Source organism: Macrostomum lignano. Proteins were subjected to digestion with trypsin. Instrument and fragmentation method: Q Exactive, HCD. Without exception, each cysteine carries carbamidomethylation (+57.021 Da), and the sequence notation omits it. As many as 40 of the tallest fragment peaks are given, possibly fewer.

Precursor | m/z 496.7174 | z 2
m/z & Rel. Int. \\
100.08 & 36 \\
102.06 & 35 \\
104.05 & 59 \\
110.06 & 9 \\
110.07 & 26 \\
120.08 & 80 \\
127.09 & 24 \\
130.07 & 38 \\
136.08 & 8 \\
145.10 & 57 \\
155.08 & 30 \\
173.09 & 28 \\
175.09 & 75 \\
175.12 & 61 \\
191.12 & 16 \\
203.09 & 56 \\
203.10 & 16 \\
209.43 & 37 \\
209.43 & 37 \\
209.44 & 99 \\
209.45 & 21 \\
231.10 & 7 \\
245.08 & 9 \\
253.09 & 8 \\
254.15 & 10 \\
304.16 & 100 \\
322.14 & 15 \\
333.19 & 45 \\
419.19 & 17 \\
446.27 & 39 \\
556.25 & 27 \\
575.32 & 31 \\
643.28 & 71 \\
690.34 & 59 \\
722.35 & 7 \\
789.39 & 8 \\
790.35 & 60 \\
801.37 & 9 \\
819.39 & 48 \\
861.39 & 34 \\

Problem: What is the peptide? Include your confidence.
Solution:
  MAFSHDER (confident, 99%)

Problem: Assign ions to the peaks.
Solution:
304.16 → y2
120.08 → F immonium
175.09 → a2
643.28 → y5
175.12 → y1
790.35 → y6
104.05 → M immonium
203.09 → b2
102.06 → E immonium
861.39 → y7
556.25 → y4
110.07 → H immonium
419.19 → y3
322.14 → y5^2
245.08 → internal DE
253.09 → internal HD
Probably co-isolated: ATEDEISAR, charge 2, m/z 496.24; its peaks: b2 173.09, y3 333.19, y4 446.27, y5 575.32, y6 690.34, y7 819.39